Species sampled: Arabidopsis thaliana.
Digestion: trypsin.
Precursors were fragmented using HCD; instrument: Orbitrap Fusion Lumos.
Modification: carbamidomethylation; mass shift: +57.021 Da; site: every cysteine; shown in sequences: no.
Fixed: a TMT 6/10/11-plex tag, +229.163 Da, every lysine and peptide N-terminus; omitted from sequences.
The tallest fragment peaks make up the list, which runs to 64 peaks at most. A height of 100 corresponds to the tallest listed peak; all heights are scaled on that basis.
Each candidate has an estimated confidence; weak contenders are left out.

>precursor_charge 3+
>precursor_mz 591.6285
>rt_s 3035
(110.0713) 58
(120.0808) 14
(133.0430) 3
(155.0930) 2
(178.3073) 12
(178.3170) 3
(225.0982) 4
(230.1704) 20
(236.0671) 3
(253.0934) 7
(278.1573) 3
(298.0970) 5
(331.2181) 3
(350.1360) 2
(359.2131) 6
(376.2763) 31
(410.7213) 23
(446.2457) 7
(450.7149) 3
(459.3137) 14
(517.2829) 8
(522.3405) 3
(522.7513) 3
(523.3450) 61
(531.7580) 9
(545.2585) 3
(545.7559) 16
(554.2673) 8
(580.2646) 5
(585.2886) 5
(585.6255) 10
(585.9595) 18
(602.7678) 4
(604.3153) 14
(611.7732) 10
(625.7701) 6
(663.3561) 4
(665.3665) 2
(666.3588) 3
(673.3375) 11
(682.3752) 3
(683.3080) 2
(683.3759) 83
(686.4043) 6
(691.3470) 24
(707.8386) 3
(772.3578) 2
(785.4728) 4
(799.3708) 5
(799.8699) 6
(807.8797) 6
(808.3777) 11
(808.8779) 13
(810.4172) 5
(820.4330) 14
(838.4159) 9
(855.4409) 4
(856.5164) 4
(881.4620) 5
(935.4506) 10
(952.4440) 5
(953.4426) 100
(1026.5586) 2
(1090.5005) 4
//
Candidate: ESASSFDHCFK
Posterior probability: 99%
Modified residues: only the fixed ones | Molecular formula: C72[13C]8H119N17[15N]2O24S | Precursor error: +1.8 ppm | Precursor neutral mass: 1771.864 Da | Order not shown by the fragments: none
Peak identities:
- immonium H, 110.0713
- immonium F, 120.0808
- immonium C(cam), 133.0430
- int(DH-CO), 225.0982
- whole tag, 230.1704
- int(DH), 253.0934
- int(HC), 298.0970
- a1, 331.2181
- int(SFD), 350.1360
- b1, 359.2131
- y1, 376.2763
- y4++, 410.7213
- b2, 446.2457
- b3, 517.2829
- y2, 523.3450
- b8++, 545.7559
- y7++, 585.2886
- precursor-H2O+++, 585.6255
- precursor-H2O+++ isotope, 585.9595
- b4, 604.3153
- b9++, 625.7701
- a5, 663.3561
- y3-H2O, 665.3665
- b5-H2O, 673.3375
- y3, 683.3759
- b5, 691.3470
- y10++, 707.8386
- a6, 810.4172
- y4, 820.4330
- b6, 838.4159
- b7, 953.4426
- b8, 1090.5005